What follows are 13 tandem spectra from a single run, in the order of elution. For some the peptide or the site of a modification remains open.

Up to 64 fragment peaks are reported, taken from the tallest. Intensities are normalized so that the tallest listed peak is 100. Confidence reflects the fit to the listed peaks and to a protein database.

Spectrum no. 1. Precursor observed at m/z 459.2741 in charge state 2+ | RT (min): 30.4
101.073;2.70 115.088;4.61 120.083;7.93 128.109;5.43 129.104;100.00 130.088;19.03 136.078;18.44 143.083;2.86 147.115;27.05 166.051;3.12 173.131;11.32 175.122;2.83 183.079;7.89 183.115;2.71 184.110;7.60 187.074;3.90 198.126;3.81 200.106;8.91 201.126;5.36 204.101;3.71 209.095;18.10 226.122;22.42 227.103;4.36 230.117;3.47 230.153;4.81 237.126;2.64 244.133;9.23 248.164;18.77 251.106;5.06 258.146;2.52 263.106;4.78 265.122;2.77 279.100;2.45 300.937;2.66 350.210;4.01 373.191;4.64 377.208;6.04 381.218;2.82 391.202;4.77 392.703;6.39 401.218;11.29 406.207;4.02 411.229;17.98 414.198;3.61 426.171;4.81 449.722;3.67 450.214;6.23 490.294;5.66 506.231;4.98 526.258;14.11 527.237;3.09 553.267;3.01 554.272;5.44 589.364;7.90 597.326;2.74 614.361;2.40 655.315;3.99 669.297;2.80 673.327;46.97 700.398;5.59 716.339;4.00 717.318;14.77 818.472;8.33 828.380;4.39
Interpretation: VTQVLTEK (very strong, 98%)
Matched peaks: {"y1-H2O+": 129.10, "y1+": 147.12, "y1-NH3+": 130.09, "b4-NH3+": 411.23, "a2+": 173.13, "y7+": 818.47, "y5+": 589.36, "y3+": 377.21, "y4+": 490.29, "y6-NH3+": 700.40, "b2+": 201.13, "y6-H2O++": 350.21, "b2-H2O+": 183.12, "imm(Q)": 101.07, "y2-H2O+": 258.15}

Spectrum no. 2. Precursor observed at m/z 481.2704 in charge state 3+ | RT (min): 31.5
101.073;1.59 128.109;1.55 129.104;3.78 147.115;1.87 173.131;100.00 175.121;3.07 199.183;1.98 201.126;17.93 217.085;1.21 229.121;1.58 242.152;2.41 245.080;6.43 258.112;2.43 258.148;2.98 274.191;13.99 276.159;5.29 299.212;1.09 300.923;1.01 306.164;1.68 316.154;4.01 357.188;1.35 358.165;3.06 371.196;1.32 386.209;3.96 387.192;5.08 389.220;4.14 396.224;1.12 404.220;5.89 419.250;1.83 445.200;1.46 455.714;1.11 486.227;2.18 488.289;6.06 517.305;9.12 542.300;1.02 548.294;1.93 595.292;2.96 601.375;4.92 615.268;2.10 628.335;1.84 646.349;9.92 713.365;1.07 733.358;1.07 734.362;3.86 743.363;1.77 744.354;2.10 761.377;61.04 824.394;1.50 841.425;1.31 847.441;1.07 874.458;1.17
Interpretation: KVANENGQIVDVR (strong, 90%)
Matched peaks: {"y2+": 274.19, "y4+": 488.29, "y5+": 601.38, "y3+": 389.22, "y1+": 175.12, "imm(Q)": 101.07, "b8-NH3+": 824.39, "b7++": 357.19, "b8+": 841.43, "b3+": 299.21, "b7+": 713.37, "b5+": 542.30}
Probably mixed in: SLDEIQEK, 2+, precursor 481.25. Ions: y1+ 147.12, b2+ 201.13, y2+ 276.16, b3+ 316.15, y3+ 404.22, b4+ 445.20, y4+ 517.31, y5+ 646.35, y6+ 761.38, y7+ 874.46

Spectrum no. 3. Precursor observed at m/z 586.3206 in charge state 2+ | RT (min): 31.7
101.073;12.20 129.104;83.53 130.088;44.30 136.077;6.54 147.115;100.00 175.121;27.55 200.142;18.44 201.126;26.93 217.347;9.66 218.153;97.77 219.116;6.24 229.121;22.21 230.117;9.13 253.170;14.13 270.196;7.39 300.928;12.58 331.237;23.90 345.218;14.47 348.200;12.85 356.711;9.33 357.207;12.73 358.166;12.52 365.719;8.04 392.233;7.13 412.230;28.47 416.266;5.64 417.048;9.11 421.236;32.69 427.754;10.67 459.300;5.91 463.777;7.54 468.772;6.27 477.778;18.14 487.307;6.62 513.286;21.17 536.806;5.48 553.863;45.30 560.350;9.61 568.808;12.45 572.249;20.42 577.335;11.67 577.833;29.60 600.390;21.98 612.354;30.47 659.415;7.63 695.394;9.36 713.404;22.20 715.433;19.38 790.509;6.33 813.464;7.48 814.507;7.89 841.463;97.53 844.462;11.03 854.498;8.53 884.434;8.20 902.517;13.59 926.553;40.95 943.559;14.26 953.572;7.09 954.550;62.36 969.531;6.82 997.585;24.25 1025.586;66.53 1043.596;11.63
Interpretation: GNREDLAAGIR (strong, 90%)
Matched peaks: {"y1+": 175.12, "y6+": 600.39, "b5+": 572.25, "y8+": 844.46, "b9+": 884.43, "y5+": 487.31, "y4+": 416.27}
Probably mixed in: IRNEVTQLAK, 2+, precursor 586.35. Ions: y1+ 147.12, y2+ 218.15, b2+ 270.20, y3+ 331.24, y4+ 459.30, b4+ 513.29, y5+ 560.35, b5+ 612.35, y6+ 659.42, b6+ 713.40, b7+ 841.46, b8+ 954.55, b9+ 1025.59

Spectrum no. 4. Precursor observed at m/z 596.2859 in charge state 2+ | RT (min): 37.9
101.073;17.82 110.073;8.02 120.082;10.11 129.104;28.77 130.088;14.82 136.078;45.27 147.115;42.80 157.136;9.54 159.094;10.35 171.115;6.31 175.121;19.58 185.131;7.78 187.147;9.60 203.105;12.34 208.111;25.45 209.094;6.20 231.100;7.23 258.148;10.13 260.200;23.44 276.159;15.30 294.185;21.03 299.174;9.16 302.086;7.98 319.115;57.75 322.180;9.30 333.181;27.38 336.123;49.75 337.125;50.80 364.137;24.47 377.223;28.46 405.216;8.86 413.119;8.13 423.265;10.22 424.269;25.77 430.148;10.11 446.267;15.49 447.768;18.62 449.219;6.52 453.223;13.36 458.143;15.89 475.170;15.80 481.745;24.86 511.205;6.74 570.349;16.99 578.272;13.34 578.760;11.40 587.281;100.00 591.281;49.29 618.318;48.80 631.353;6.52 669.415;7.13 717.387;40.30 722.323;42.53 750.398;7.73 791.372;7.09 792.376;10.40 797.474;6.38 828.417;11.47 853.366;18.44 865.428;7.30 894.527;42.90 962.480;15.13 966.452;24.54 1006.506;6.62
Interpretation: QPLMMGETER (very strong, 99%)
Matched peaks: {"prec-H2O++": 587.28, "y5+": 591.28, "y6+": 722.32, "b2-H2O+": 208.11, "y8+": 966.45, "y1+": 175.12, "y7+": 853.37, "a1+": 101.07, "b4-NH3+": 453.22, "b3-NH3+": 322.18, "y3+": 405.22, "b2-NH3+": 209.09}

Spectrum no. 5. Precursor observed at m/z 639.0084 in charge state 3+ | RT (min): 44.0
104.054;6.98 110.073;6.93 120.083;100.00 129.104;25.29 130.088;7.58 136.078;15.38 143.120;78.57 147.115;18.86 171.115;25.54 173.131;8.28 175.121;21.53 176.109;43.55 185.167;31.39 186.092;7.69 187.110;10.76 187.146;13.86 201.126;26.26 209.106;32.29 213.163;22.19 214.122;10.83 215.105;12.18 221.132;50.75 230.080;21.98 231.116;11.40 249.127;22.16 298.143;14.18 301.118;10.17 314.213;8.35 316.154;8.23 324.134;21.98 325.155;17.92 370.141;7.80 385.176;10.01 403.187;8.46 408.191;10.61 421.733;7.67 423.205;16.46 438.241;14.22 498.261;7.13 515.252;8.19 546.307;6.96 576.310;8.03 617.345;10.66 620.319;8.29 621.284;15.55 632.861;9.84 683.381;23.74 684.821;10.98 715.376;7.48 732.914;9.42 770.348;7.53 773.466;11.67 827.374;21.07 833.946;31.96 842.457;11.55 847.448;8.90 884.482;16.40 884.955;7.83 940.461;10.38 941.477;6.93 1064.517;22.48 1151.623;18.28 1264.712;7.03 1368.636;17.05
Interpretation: FTSDVTLSYQGKDVNLK (strong, 90%)
Matched peaks: {"imm(F)": 120.08, "a2+": 221.13, "y15++": 833.95, "y1-H2O+": 129.10, "y12++": 683.38, "b2+": 249.13, "y1+": 147.12, "y10+": 1151.62, "y16++": 884.48, "imm(Y)": 136.08, "DVT-H2O internal": 298.14, "y7+": 773.47, "b2-H2O+": 231.12, "y11++": 632.86, "y13++": 732.91, "TSDV internal": 403.19, "VTL internal": 314.21, "DVT internal": 316.15, "y10++": 576.31, "b16++": 884.96, "y1-NH3+": 130.09, "y11+": 1264.71}

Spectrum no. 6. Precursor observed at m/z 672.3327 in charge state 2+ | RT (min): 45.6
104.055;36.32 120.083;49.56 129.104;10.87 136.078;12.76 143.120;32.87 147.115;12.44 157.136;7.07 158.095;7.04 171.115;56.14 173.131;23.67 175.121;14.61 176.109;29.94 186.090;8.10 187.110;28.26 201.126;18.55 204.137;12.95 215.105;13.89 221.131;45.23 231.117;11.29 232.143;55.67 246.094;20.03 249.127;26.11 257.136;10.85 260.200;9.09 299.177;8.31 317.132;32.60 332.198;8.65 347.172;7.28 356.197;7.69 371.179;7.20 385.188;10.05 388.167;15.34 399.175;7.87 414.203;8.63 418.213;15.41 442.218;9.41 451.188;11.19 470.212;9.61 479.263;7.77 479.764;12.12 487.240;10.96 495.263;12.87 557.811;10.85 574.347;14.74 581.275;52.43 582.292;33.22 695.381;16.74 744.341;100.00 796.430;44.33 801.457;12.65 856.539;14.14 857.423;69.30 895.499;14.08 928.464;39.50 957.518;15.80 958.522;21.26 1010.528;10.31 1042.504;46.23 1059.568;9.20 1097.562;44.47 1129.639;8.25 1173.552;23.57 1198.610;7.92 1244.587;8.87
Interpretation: VAMNALYYADGR (very strong, 99%)
Matched peaks: {"y6+": 744.34, "y7+": 857.42, "b2+": 171.12, "y2+": 232.14, "y5+": 581.28, "y9+": 1042.50, "y8+": 928.46, "imm(M)": 104.06, "a2+": 143.12, "AMN internal": 317.13, "y10+": 1173.55, "MN internal": 246.09, "y4+": 418.21, "AMNA internal": 388.17, "y1+": 175.12, "imm(Y)": 136.08, "b5+": 487.24, "b5-NH3+": 470.21, "y11+": 1244.59, "NAL internal": 299.18, "NA internal": 186.09, "b4-NH3+": 399.18, "y3+": 347.17, "y1-NH3+": 158.10}

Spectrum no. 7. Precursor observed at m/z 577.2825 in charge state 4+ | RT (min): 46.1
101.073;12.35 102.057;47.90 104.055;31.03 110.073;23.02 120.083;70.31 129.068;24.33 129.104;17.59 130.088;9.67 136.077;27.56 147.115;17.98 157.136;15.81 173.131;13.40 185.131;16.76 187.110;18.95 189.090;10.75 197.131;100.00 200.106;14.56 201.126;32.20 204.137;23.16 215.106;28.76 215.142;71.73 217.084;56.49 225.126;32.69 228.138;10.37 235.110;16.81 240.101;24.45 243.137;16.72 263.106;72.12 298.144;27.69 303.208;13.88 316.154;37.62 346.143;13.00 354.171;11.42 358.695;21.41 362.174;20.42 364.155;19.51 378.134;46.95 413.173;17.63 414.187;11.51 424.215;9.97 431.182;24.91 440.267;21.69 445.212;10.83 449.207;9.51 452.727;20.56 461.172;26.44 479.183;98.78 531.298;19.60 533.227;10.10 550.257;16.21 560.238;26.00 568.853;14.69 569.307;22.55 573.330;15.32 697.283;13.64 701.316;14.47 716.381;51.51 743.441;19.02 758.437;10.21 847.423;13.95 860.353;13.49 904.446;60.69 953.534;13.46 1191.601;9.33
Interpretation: ELEQTYDHVTSVGMFEHVGK (very strong, 99%)
Matched peaks: {"a2+": 215.14, "imm(F)": 120.08, "y8+": 904.45, "y6+": 716.38, "a1+": 102.06, "b2-H2O+": 225.13, "imm(M)": 104.06, "imm(Y)": 136.08, "y2+": 204.14, "imm(H)": 110.07, "y5+": 569.31, "y4+": 440.27, "y6++": 358.70, "y8++": 452.73, "y2-NH3+": 187.11, "y1+": 147.12, "y1-H2O+": 129.10, "b2+": 243.14, "y7+": 847.42, "y3+": 303.21, "imm(Q)": 101.07, "b3-H2O+": 354.17, "y7++": 424.22, "y1-NH3+": 130.09, "y11+": 1191.60}

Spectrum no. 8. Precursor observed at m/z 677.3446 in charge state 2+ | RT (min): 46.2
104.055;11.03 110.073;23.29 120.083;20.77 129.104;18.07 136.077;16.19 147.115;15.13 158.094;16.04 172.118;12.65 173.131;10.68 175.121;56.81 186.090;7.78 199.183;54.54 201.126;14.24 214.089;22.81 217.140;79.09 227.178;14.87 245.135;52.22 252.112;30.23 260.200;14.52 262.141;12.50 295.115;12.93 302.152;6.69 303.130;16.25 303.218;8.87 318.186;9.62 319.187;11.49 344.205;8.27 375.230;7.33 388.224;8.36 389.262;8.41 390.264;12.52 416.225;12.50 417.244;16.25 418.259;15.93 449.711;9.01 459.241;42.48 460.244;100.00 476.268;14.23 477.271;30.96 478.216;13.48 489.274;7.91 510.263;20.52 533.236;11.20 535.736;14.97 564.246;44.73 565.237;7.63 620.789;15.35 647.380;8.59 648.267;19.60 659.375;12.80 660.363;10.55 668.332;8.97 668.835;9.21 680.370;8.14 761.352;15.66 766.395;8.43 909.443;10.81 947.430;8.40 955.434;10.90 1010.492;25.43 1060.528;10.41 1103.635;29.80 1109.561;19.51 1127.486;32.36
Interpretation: MLVTNDAVSFEK (strong, 90%)
Matched peaks: {"a2+": 217.14, "b2+": 245.14, "y9+": 1010.49, "imm(F)": 120.08, "y4+": 510.26, "y10+": 1109.56, "y1-H2O+": 129.10, "y1+": 147.12, "imm(M)": 104.06, "y8+": 909.44, "b10-H2O+": 1060.53, "prec-NH3++": 668.84, "b3+": 344.21, "y6+": 680.37}

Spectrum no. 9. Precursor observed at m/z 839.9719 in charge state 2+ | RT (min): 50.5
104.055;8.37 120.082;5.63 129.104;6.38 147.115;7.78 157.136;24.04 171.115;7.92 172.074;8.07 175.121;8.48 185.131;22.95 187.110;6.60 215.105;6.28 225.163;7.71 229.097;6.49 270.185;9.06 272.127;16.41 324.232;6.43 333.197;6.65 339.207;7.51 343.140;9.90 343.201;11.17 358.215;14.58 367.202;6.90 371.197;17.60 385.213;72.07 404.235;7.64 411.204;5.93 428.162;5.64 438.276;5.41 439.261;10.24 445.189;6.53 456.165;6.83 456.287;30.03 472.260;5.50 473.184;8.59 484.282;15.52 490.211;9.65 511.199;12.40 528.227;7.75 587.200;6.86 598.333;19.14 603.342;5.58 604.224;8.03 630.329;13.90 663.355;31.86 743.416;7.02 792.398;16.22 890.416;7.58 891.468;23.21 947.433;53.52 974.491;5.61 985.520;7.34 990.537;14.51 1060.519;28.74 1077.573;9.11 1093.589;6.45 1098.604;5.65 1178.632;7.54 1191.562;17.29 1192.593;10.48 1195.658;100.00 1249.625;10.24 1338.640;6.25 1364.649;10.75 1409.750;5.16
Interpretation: LGVDVPLNQLGTNPNK (very strong, 99%)
Matched peaks: {"y11+": 1195.66, "b4+": 385.21, "a5+": 456.29, "y11++": 598.33, "GVDV internal": 371.20, "GVD internal": 272.13, "b5+": 484.28, "y3+": 358.22, "y6+": 630.33, "b3+": 270.19, "b2+": 171.12, "y1+": 147.12, "y11-NH3+": 1178.63, "y9+": 985.52, "y7+": 743.42, "b4-H2O+": 367.20, "y1-H2O+": 129.10, "y10+": 1098.60, "y4+": 472.26, "y13+": 1409.75}
Probably mixed in: NGGNFMIGGDDAQAWK, 2+, precursor 840.88. Ions: b2+ 172.07, b3+ 229.10, y2+ 333.20, b4+ 343.14, y3+ 404.24, b5+ 490.21, y8+ 890.42, y9+ 947.43, y10+ 1060.52, y11+ 1191.56, y12+ 1338.64

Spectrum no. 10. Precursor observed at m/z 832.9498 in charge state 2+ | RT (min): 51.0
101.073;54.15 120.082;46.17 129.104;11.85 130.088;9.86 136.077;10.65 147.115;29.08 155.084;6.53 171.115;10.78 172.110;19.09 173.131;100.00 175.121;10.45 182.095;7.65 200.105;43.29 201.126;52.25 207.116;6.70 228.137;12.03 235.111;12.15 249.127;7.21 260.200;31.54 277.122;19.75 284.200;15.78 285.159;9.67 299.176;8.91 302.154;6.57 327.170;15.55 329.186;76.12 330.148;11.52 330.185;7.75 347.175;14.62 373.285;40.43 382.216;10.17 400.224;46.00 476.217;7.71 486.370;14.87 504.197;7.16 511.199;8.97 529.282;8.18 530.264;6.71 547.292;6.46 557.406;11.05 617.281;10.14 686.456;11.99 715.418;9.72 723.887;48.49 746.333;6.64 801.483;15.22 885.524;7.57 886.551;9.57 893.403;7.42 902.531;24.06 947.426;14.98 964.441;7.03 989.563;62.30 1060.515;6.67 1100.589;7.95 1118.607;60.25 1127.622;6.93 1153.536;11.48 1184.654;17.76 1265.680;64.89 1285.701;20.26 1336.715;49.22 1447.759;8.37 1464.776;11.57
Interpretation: TVQAFESTDEAIIIK (very strong, 99%)
Matched peaks: {"a2+": 173.13, "b3+": 329.19, "y11+": 1265.68, "y9+": 989.56, "y10+": 1118.61, "imm(Q)": 101.07, "b2+": 201.13, "y12+": 1336.72, "y13-H2O++": 723.89, "imm(F)": 120.08, "b4+": 400.22, "QA internal": 200.11, "y3+": 373.29, "y2+": 260.20, "y1+": 147.12, "y8+": 902.53, "FE internal": 277.12, "QA-CO internal": 172.11, "y7+": 801.48, "y4+": 486.37, "QAF internal": 347.18, "VQ internal": 228.14, "y6+": 686.46, "y1-H2O+": 129.10, "y13+": 1464.78, "y5+": 557.41, "b4-H2O+": 382.22, "y1-NH3+": 130.09, "VQA internal": 299.18, "y13-NH3+": 1447.76, "b5-H2O+": 529.28, "y10-H2O+": 1100.59, "QAFE internal": 476.22, "FE-CO internal": 249.13, "b5-NH3+": 530.26, "b5+": 547.29}

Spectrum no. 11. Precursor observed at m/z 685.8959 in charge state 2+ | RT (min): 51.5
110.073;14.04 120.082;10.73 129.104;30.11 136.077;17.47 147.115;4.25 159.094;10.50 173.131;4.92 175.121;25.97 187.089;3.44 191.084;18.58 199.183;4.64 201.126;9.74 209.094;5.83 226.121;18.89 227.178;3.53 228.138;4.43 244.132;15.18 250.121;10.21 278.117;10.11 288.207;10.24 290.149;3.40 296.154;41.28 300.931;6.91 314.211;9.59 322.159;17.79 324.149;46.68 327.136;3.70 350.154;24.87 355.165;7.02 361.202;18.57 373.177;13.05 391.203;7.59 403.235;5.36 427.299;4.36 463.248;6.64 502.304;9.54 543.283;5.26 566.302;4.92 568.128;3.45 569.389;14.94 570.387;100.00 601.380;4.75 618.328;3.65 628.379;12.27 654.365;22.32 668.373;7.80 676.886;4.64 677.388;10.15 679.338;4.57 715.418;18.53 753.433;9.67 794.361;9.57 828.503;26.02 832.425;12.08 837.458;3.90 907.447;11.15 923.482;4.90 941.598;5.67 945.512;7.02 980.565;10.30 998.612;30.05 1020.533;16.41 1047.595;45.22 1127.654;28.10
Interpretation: DKEGLLNVVIDR (very strong, 99%)
Matched peaks: {"y9+": 998.61, "y10+": 1127.65, "y7+": 828.50, "y1+": 175.12, "b2-H2O+": 226.12, "y6+": 715.42, "b2+": 244.13, "b3+": 373.18, "y11++": 628.38, "y4+": 502.30, "b3-H2O+": 355.17, "y8+": 941.60, "y3+": 403.24, "b5+": 543.28, "prec-H2O++": 676.89, "y2+": 290.15}
Probably mixed in: YWLIDTDTTNK, 2+, precursor 685.34. Ions: y1+ 147.12, b2+ 350.15, y6+ 679.34, y7+ 794.36, y8+ 907.45, y9+ 1020.53

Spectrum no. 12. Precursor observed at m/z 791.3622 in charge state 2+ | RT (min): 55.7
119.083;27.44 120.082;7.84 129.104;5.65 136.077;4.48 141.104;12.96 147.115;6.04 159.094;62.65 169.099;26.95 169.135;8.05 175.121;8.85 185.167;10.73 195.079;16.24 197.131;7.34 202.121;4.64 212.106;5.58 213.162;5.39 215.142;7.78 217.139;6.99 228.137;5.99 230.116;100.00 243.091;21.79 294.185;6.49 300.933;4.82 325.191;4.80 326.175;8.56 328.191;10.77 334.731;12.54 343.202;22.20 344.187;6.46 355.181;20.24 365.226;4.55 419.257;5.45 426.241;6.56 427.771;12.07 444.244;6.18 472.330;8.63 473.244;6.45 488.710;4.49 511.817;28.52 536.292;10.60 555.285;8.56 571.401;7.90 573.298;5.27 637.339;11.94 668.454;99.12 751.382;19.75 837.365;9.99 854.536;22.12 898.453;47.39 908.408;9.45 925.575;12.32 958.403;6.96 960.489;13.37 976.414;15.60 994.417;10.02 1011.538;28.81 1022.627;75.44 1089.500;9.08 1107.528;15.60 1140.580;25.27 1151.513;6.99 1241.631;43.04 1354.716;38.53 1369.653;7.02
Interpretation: IMWGWAGM(+15.99)MTPER (weak, 45%) / IMWGWAGMM(+15.99)TPER (weak, 45%)
Matched peaks for the first candidate: {"imm(W)": 159.09, "y7+": 837.37, "y8+": 908.41, "y1+": 175.12, "a2+": 217.14, "y10+": 1151.51}

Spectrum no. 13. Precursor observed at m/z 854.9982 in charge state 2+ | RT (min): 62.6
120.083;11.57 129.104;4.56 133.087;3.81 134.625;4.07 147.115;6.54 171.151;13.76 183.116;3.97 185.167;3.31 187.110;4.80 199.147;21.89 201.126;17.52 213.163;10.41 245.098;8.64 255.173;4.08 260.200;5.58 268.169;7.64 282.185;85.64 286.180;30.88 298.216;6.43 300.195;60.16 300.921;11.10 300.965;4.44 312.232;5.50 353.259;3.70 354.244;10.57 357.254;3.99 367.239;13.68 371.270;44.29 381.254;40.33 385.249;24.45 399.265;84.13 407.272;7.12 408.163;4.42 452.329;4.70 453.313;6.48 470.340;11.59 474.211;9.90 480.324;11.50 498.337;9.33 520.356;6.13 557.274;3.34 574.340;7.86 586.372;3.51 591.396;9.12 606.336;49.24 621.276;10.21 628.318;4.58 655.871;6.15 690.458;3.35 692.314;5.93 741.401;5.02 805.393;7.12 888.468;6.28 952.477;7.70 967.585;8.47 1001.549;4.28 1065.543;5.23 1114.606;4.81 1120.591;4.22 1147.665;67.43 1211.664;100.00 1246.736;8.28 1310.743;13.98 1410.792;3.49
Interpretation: LSVVVPM(+15.99)YNVALFLK (very strong, 99%)
Matched peaks: {"y10+": 1211.66, "b3-H2O+": 282.19, "b4+": 399.27, "y10-CH4SO+": 1147.67, "b3+": 300.20, "y10++": 606.34, "a4+": 371.27, "b4-H2O+": 381.25, "SVV internal": 286.18, "SVVV internal": 385.25, "VV internal": 199.15, "b2+": 201.13, "y11+": 1310.74, "VV-CO internal": 171.15, "a5+": 470.34, "imm(F)": 120.08, "b5-H2O+": 480.32, "PM(+15.99)YNV internal": 621.28, "b5+": 498.34, "y5+": 591.40, "PM(+15.99) internal": 245.10, "y8+": 967.59, "y11-CH4SO+": 1246.74, "y10-CH4SO++": 574.34, "SVV-H2O internal": 268.17, "y3+": 407.27, "y1+": 147.12, "VVV internal": 298.22, "y11++": 655.87, "y4+": 520.36, "PM(+15.99)YNVA internal": 692.31, "y2+": 260.20, "y9+": 1114.61, "SV internal": 187.11, "y1-H2O+": 129.10, "PM(+15.99)Y internal": 408.16, "b2-H2O+": 183.12, "y6+": 690.46}

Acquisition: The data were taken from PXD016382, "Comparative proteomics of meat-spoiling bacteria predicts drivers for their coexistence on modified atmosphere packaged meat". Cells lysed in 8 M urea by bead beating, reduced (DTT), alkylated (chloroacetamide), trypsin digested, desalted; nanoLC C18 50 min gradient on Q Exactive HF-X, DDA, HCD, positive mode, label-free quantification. The sample: material: bacterial cells; medium: meat simulation medium; time: exponential growth phase. The digesting enzyme was trypsin. The fragmentation method was HCD, and the measurements were made on Q Exactive HF-X.